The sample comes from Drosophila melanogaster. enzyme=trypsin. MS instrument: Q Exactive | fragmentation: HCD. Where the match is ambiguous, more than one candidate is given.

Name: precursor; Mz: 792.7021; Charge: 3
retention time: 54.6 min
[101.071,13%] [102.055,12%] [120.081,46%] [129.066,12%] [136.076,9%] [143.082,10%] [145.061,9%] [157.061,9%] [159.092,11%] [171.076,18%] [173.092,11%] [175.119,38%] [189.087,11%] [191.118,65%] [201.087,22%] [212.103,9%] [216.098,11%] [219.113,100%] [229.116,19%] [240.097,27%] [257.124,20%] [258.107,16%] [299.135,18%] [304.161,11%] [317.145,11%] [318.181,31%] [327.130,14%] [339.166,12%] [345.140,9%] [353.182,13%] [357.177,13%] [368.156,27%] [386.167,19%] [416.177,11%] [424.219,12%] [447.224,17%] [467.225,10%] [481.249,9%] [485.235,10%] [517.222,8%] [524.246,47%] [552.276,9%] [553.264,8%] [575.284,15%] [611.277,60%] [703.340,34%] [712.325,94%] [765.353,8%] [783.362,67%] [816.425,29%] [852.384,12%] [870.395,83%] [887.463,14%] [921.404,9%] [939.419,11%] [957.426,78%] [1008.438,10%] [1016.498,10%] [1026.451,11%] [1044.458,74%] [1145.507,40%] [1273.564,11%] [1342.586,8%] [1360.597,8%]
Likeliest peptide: AFVEQQIAESGATSSSATSGYER - almost certain, 99%
Modifications: none
Molecular formula: C99H154N28O40
Monoisotopic mass: 2375.0877 Da
Mass error: -1.4 ppm
Intensity explained: 89%
Bonds covered: 20 of 22
Protein match: GEO11163p1 (Dmel\CG15432, Q9VQZ5)
Protein's organism: Drosophila melanogaster
Precursor neutral mass: 2375.084 Da
Annotation: [(175.12, "y1"), (304.16, "y2"), (467.23, "y3"), (524.25, "y4"), (611.28, "y5"), (712.33, "y6"), (783.36, "y7"), (870.40, "y8"), (957.43, "y9"), (1044.46, "y10"), (1145.51, "y11"), (1273.56, "y13"), (1360.60, "y14"), (219.11, "b2"), (318.18, "b3"), (447.22, "b4"), (575.28, "b5"), (703.34, "b6"), (816.43, "b7"), (887.46, "b8"), (1016.50, "b9"), (765.35, "y7-H2O"), (852.38, "y8-H2O"), (939.42, "y9-H2O"), (1026.45, "y10-H2O"), (1342.59, "y14-H2O"), (191.12, "a2"), (129.07, "int(GA)"), (145.06, "int(SG)"), (171.08, "int(TS-H2O)"), (173.09, "int(AT)"), (189.09, "int(TS)"), (201.09, "int(AE)"), (216.10, "int(SGA)"), (229.12, "int(VE)"), (240.10, "int(EQ-H2O)"), (257.12, "int(QQ)"), (258.11, "int(EQ)"), (317.15, "int(SGAT)"), (339.17, "int(VEQ-H2O)"), (345.14, "int(AESG)"), (357.18, "int(VEQ)"), (368.16, "int(EQQ-H2O)"), (386.17, "int(EQQ)"), (485.24, "int(VEQQ)"), (101.07, "imm. Q"), (102.06, "imm. E"), (120.08, "imm. F"), (136.08, "imm. Y")]